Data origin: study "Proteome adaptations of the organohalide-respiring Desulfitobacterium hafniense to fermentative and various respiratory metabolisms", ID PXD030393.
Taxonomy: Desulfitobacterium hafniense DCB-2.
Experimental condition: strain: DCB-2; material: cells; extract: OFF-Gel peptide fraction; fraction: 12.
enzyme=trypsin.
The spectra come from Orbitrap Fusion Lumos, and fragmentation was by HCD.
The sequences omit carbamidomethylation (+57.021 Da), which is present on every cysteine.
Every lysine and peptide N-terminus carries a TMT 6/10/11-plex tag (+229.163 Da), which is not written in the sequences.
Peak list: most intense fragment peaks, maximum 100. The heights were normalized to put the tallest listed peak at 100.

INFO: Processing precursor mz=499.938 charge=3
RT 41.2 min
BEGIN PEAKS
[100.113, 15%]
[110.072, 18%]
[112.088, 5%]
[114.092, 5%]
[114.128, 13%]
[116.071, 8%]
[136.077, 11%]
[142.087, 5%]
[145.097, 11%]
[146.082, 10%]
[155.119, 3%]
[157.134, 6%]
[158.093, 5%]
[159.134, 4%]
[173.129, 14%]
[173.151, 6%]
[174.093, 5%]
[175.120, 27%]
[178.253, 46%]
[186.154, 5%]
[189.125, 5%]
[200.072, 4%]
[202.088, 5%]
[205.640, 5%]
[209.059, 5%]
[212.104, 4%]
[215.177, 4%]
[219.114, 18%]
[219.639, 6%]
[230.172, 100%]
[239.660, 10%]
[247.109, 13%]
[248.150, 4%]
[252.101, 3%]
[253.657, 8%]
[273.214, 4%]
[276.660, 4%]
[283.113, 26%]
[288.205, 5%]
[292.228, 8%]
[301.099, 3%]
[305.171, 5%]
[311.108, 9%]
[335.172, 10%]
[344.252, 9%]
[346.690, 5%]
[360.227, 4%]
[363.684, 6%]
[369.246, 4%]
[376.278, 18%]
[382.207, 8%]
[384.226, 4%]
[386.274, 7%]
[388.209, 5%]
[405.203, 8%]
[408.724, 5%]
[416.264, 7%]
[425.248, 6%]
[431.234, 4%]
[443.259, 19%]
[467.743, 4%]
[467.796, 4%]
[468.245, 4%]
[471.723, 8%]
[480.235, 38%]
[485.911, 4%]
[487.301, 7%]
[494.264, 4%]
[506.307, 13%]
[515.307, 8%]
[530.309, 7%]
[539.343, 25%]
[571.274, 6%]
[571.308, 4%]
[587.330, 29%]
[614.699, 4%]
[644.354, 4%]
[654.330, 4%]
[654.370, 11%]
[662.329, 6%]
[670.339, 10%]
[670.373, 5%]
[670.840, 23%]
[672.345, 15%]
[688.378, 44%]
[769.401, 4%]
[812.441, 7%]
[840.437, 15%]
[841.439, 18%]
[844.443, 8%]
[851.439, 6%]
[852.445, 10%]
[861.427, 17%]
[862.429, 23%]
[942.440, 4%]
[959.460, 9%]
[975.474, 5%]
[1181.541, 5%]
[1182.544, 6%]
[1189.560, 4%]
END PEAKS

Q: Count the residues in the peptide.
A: Its length is 8 residues.

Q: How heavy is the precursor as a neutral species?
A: It is 1496.792 Da, since (m/z − 1.00728) × 3 gives that value.

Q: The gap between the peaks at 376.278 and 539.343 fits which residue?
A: Gap: 163.065 | Match: tyrosine (Y) | Residue mass: 163.063

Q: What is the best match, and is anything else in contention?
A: RHM[+31.9898]GTDYK (confidence 0.90)

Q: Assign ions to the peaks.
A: 230.172 -> cleaved tag, 480.235 -> b6 2+, 539.343 -> y2, 376.278 -> y1, 110.072 -> imm(H), 506.307 -> b2-NH3, 136.077 -> imm(Y), 654.370 -> y3, 335.172 -> b3-NH3 2+, 959.460 -> b6, 844.443 -> b5, 253.657 -> b2-NH3 2+, 471.723 -> b6-NH3 2+, 812.441 -> y5, 386.274 -> b1, 363.684 -> b4-NH3 2+, 975.474 -> y6, 112.088 -> imm(R-NH3), 494.264 -> precursor-NH3 3+, 942.440 -> b6-NH3